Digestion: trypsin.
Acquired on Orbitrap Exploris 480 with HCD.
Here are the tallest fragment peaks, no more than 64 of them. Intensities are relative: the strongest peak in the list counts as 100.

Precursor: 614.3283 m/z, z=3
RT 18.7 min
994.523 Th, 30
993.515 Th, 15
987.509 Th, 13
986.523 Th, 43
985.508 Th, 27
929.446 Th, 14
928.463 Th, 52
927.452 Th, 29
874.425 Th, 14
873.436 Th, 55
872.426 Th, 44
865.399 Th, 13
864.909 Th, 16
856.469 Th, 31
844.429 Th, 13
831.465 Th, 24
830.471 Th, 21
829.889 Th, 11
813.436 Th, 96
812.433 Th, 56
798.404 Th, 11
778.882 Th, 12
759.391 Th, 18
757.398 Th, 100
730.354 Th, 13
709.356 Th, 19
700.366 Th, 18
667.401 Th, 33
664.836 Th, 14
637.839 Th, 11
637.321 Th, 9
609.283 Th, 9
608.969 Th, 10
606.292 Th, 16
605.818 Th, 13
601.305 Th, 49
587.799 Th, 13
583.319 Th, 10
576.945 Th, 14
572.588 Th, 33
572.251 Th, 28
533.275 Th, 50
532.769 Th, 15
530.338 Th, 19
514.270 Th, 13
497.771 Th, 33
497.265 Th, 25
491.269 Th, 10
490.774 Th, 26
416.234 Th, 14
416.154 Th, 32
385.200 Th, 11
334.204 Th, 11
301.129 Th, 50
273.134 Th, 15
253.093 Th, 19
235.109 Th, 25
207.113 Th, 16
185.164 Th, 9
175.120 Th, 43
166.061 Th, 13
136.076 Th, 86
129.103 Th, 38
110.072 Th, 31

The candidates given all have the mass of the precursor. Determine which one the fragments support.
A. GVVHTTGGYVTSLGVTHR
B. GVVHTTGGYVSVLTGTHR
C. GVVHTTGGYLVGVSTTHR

(C)
A count of matched b and y ions gives 4 for A, 4 for B and 10 for C.

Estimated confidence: 0.99
Fragment ions: imm. H at 110.072, a2 at 129.103, imm. Y at 136.076, y1 at 175.120, y3 2+ at 207.113, y4 at 514.270, y5 at 601.305, y6 at 700.366, b8 at 709.356, y7 at 757.398, a9 at 844.429, y8 at 856.469, b9 at 872.426, b10 at 985.508